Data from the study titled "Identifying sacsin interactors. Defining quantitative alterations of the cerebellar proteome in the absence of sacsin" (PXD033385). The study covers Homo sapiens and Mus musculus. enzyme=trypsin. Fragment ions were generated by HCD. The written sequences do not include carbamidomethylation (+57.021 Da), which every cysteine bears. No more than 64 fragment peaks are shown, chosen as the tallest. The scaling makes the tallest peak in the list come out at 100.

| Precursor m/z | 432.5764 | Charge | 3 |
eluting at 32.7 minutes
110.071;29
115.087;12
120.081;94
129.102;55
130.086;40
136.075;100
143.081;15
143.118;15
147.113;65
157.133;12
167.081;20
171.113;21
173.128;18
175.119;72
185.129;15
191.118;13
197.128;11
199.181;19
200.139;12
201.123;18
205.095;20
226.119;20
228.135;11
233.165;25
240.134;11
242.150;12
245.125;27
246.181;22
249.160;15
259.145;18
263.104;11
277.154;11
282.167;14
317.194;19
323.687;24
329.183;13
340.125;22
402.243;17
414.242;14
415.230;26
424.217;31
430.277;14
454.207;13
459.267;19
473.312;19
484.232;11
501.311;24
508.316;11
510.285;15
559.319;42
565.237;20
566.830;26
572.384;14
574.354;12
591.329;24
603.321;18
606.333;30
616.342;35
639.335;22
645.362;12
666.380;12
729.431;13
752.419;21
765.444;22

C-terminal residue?
Lysine [K].

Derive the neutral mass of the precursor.
Computed: 1294.707 Da. Method: (m/z − 1.00728) × 3.

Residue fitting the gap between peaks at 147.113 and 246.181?
Subtraction gives 99.068, which matches the residue mass of valine (V) (99.068).

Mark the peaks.
mz,ion
147.113,y1 +K
246.181,y2 +V
473.312,y4 +NL
574.354,y5 +T
510.285,y9²⁺
566.830,y10²⁺ +L
277.154,b2 +YL
591.329,b5 +RAS
129.102,y1-H2O
130.086,y1-NH3
259.145,b2-H2O
249.160,a2
329.183,internal TNL
136.075,Imm-Y

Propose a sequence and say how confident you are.
YLRASMTNLVK 99%

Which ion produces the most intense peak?
m/z 136.075 = Imm-Y; the immonium ion of tyrosine.

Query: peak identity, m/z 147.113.
m/z 147.113 corresponds to y1, i.e. the last residue (K), charge 1+.